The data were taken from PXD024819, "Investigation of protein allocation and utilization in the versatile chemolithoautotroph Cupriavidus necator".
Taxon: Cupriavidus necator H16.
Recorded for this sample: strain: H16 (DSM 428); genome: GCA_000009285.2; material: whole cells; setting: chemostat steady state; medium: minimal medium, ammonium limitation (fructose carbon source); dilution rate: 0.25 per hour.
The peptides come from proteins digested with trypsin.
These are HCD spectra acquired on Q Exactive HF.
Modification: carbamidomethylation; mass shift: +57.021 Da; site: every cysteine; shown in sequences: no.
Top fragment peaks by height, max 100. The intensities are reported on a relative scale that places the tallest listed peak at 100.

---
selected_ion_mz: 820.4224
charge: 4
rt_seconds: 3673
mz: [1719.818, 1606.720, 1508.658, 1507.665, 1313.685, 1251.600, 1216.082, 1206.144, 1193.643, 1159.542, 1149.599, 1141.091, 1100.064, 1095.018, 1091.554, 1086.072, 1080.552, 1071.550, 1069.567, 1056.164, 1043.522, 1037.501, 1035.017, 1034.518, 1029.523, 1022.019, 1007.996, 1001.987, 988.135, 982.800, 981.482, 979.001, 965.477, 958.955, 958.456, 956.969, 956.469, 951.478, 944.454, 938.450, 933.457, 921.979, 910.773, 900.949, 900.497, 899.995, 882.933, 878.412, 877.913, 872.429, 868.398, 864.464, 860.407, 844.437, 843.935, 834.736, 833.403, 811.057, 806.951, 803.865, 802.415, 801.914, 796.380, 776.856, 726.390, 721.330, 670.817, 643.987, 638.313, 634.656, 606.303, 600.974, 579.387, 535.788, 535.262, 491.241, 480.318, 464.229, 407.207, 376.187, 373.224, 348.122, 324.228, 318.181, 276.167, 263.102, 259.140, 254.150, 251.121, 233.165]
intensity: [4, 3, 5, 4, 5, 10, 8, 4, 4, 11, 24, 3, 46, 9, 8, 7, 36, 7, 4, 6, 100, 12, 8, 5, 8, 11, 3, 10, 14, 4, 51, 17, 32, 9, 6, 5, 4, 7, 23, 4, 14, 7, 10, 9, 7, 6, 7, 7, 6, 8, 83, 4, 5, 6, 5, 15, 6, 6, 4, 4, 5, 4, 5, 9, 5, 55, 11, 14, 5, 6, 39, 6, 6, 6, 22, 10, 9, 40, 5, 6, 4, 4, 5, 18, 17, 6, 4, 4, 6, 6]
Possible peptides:
  GVPLLVGNIGHHTFGLDDNEIVLFDAAGMTR (prob. 99%)
Modified residues: none
Molecular formula: C146H228N40O44S
Precursor error: +1.6 ppm
Intensity explained: 59%
Backbone bonds with an ion: 17 of 30
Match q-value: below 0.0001
Measured neutral mass: 3277.660 Da
Order taken from the database: G1-P3, G7-L16, T30-R31
Peaks accounted for: {"b20^2": 1043.522, "y8": 868.398, "y7": 721.330, "y9": 981.482, "b21^2": 1100.064, "y4": 464.229, "y6": 606.303, "y10": 1080.552, "b22^2": 1149.599, "y5": 535.262, "int FGL": 318.181, "b19^2": 979.001, "y2": 276.167, "y9^2": 491.241, "b5": 480.318, "b21-17^2": 1091.554, "b20-17^2": 1035.017, "b18^2": 921.979, "b6": 579.387, "int FD": 263.102, "int LFD": 376.187, "int PLL": 324.228, "y3": 407.207, "b20-18^2": 1034.518, "b16^2": 806.951, "b23^2": 1206.144, "y11": 1193.643, "b17^2": 864.464, "y2-17": 259.140, "b3": 254.150, "b22-17^2": 1141.091}